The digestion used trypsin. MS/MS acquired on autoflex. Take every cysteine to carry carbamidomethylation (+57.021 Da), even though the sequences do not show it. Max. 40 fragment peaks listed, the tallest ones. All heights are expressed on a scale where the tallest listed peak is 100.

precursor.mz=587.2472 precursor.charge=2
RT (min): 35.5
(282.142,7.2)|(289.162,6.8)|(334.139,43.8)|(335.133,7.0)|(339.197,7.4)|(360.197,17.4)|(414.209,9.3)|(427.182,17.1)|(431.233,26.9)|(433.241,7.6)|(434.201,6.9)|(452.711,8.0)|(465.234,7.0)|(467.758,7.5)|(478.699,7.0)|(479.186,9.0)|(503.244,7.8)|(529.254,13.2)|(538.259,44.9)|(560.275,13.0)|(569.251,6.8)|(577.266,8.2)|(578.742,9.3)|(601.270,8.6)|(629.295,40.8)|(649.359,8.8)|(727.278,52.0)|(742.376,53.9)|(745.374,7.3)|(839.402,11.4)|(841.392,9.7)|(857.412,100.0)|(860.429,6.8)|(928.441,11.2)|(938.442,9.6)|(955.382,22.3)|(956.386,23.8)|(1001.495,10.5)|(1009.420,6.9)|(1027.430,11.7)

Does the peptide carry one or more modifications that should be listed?
Yes. Modification entry: phosphorylation on S5.

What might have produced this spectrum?
FADLS(ph)EAANR
Estimated confidence: 99%
Other contenders: none

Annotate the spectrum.
ion	m/z
y2	289.162
y3	360.197
y4	431.233
y5	560.275
y6	727.278
y8	955.382
b3	334.139
y4-NH3	414.209
y6-H3PO4	629.295
y7-H3PO4	742.376
y8-H3PO4	857.412
y9-H3PO4	928.441
p-H3PO4 2+	538.259
y8 iso1	956.386

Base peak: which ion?
Peak at m/z 857.412, assigned y8-H3PO4: the last 8 residues (DLSEAANR), charge 1+ after loss of phosphoric acid.

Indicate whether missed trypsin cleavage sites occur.
None.